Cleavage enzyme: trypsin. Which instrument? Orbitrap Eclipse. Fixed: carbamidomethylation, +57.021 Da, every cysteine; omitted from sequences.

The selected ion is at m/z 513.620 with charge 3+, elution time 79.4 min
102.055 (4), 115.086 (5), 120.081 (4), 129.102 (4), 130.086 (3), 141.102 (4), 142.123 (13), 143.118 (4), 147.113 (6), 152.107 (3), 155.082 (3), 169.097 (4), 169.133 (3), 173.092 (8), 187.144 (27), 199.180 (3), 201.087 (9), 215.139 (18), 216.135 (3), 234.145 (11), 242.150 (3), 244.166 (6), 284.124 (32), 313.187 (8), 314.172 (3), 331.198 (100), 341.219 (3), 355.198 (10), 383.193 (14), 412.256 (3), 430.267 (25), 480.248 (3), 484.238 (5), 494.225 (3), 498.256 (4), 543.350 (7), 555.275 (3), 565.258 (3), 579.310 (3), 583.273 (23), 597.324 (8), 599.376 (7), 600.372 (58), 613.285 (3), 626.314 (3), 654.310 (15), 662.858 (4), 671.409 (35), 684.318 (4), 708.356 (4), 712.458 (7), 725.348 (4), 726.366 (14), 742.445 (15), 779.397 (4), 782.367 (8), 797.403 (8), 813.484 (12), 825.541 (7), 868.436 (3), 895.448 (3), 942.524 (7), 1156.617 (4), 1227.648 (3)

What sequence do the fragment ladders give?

Converting the precursor at m/z 513.620 (3+) to neutral mass gives 1537.838 Da.

y-ion ladder, read starting at the C-terminus, from H2O plus a proton (19.018):
y1 147.113: +128.095 = K
y2 234.145: +87.032 = S
y3 331.198: +97.053 = P
y4 430.267: +99.069 = V
y5 543.350: +113.083 = L/I
y6 600.372: +57.022 = G
y7 671.409: +71.037 = A
y8 742.445: +71.036 = A
y9 813.484: +71.039 = A
y10 942.524: +129.040 = E
y12 1156.617: +214.093 = perhaps D + V (order unknown)
y13 1227.648: +71.031 = A
Whole peptide (MH+) minus the last y ion: 311.20 = residues left unassigned

We read the b series from the N-terminus, starting from a proton (1.007):
b2 215.139: +214.132 = perhaps L/I + T (order unknown)
b? 498.256: +283.117 = perhaps P + W (order unknown)
b? 597.324: +99.068 = V
b? 726.366: +129.042 = E
b? 797.403: +71.037 = A
b? 868.436: +71.033 = A

Across the two ladders, b 215.139 to the complement of y 1227.648: 97.07 = P
Across the two ladders, b 498.256 to the complement of y 1156.617: 115.02 = D

The steps fix [214.132 Da]PADVEAAAGLVPSK, where a mass stands for residues that they leave open. I and L are not distinguished.

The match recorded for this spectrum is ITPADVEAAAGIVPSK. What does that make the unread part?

214.132 Da is IT, whose residues add up to 214.132.
Whole peptide: calculated 1537.835 Da, measured 1537.838.

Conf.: high, 99%
Fragment ions: 102.055 [E immonium], 129.102 [y1-H2O], 130.086 [y1-NH3], 141.102 [PA-CO internal], 147.113 [y1], 169.097 [PA internal], 173.092 [EA-CO internal], 187.144 [a2], 201.087 [EA internal], 215.139 [b2], 216.135 [y2-H2O], 234.145 [y2], 242.150 [AGI internal], 284.124 [PAD internal], 313.187 [y3-H2O], 314.172 [y3-NH3], 331.198 [y3], 341.219 [AGIV internal], 383.193 [PADV internal], 412.256 [y4-H2O], 430.267 [y4], 480.248 [b5-H2O], 498.256 [b5], 543.350 [y5], 579.310 [b6-H2O], 583.273 [PADVEA internal], 597.324 [b6], 600.372 [y6], 662.858 [y14^2], 671.409 [y7], 708.356 [b7-H2O], 726.366 [b7], 742.445 [y8], 779.397 [b8-H2O], 797.403 [b8], 813.484 [y9], 868.436 [b9], 942.524 [y10], 1156.617 [y12], 1227.648 [y13]